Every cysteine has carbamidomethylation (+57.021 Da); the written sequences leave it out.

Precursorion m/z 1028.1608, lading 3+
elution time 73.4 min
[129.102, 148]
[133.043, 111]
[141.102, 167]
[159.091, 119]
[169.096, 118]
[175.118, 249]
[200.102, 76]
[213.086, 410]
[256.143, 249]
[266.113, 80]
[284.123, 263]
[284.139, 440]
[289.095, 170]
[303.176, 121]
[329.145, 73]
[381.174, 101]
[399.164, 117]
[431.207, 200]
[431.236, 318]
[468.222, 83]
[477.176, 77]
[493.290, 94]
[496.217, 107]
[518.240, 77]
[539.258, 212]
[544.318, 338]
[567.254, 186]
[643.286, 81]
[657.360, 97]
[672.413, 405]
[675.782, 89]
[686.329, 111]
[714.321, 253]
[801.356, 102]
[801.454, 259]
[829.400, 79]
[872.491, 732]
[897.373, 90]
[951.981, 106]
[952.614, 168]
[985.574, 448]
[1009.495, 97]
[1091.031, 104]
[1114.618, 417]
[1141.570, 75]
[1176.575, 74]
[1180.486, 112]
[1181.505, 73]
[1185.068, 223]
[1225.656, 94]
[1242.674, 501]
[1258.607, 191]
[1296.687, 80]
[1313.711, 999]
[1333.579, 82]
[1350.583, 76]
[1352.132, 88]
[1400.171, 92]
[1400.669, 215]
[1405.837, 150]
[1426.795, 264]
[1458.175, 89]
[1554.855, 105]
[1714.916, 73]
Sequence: APDPWFSTYDSTCQIAQEIAEKIQQR (confidence 99%)
Theoretical neutral mass: 3081.4502 Da
Precursor mass error: +3.4 ppm
Source protein: Syntaxin-8 (STX8, Q9UNK0)
Measured neutral mass: 3081.461 Da
Fragment matches: {"imm(C(cam))": 133.04, "a2+": 141.10, "imm(W)": 159.09, "b2+": 169.10, "y1+": 175.12, "int. AQ": 200.10, "int. PD": 213.09, "int. PW-CO": 256.14, "b3-H2O+": 266.11, "b3+": 284.12, "int. PW": 284.14, "int. CQ": 289.10, "y2+": 303.18, "int. AQE": 329.15, "b4+": 381.17, "int. DPW": 399.16, "int. PWF": 431.21, "y3+": 431.24, "int. STCQ": 477.18, "y8++": 493.29, "int. PDPW": 496.22, "int. PWFS": 518.24, "a5+": 539.26, "y4+": 544.32, "b5+": 567.25, "int. PDPWF": 643.29, "y11++": 657.36, "y5+": 672.41, "a6+": 686.33, "b6+": 714.32, "b7+": 801.36, "y6+": 801.45, "y7+": 872.49, "y16++": 951.98, "y8+": 985.57, "y17++": 1009.50, "y18++": 1091.03, "y9+": 1114.62, "b10+": 1180.49, "y20++": 1185.07, "y10-NH3+": 1225.66, "y10+": 1242.67, "y21++": 1258.61, "y11-NH3+": 1296.69, "y11+": 1313.71, "y23++": 1400.17, "y23++ iso1": 1400.67, "y12+": 1426.80, "y13+": 1554.86}

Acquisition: The origin of the sample is Homo sapiens. Conditions of this sample: clinical group: histologically normal; time: fetal; material: heart; extract: basic reversed-phase peptide fractionation; method: basic reversed-phase fractionation, LTQ Orbitrap Elite; fraction: 19. Enzyme: trypsin. Dissociation method: HCD.